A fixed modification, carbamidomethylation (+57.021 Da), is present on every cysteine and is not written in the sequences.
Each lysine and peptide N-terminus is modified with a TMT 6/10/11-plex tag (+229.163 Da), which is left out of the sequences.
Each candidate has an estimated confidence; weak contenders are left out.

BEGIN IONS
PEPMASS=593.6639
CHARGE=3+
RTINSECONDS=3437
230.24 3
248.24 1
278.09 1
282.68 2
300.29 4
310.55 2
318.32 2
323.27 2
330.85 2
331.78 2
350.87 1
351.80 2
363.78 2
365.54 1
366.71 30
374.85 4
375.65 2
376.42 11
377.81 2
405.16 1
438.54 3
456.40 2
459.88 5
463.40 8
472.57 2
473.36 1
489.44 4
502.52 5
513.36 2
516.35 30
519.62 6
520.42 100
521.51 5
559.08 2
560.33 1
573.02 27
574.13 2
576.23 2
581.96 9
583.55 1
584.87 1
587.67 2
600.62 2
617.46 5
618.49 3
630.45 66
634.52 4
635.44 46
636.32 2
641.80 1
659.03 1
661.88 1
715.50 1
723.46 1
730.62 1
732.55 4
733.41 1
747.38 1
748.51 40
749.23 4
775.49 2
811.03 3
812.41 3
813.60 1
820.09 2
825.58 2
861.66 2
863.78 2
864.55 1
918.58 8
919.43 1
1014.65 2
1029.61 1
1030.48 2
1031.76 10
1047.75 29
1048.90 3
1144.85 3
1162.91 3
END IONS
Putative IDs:
1. RSGSDWILN[Deamidated]GSK	almost certain, 99%
Modified residues: deamidation on N9
Chemical formula: C72[13C]8H129N19[15N]2O24
Order not shown by the fragments: R1-S4
Assignments:
- y1, 376.42
- y2, 463.40
- y3, 520.42
- y4, 635.44
- y4(2+), 318.32
- y5, 748.51
- y5(2+), 374.85
- y7, 1047.75
- y8(2+), 581.96
- b5, 732.55
- b5(2+), 366.71
- b6, 918.58
- b6(2+), 459.88
- b7, 1031.76
- b7(2+), 516.35
- b9(2+), 630.45
- b8(2+) or y8-H2O(2+), 573.02
- y3 isotope, 521.51
- y4 isotope, 636.32
- b5 isotope, 733.41
- b6 isotope, 919.43
- y7 isotope, 1048.90

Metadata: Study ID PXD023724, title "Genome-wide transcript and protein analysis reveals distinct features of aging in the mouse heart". The material is from Mus musculus. Experimental condition: strain: Diversity Outbred; material: heart; mixed in run: 10 mice of ages 6, 12 and 18 months, both sexes. Protease: trypsin. For these measurements the instrument was Orbitrap Fusion and fragmentation was done by CID. The fragment scans are low resolution (about ±0.5 m/z).